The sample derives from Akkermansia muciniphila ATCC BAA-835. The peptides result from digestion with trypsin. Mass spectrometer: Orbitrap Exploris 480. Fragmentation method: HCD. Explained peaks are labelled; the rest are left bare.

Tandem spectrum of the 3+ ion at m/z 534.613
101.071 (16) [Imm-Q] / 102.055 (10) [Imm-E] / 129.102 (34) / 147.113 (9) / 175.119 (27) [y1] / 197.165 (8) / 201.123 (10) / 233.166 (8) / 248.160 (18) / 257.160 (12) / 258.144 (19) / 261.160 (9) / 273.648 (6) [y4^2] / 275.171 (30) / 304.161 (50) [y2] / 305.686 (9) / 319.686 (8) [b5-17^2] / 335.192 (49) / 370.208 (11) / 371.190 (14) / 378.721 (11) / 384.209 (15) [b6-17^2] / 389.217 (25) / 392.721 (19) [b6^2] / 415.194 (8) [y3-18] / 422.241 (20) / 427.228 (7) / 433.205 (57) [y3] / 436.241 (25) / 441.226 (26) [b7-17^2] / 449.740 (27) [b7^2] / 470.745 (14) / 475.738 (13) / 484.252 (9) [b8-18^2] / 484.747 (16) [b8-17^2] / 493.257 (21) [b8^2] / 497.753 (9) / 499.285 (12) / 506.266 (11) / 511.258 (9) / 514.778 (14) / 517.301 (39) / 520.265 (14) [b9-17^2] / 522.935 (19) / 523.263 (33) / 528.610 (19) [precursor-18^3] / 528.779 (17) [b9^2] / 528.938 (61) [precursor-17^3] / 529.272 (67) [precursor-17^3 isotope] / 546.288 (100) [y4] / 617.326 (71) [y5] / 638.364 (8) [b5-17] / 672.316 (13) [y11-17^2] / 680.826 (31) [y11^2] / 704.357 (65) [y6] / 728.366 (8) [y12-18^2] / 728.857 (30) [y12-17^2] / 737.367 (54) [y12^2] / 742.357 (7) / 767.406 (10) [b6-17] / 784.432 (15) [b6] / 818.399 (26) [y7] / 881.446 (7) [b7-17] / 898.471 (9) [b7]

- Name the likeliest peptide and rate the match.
  KIREQENSALEER - 99%

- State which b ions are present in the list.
  b6, b7, b8 and b9.

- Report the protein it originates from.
  Carboxyl-terminal protease (Amuc_1631, B2UM07), residues 643 to 655.

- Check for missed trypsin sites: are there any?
  Missed sites: 2, after K1 and R3.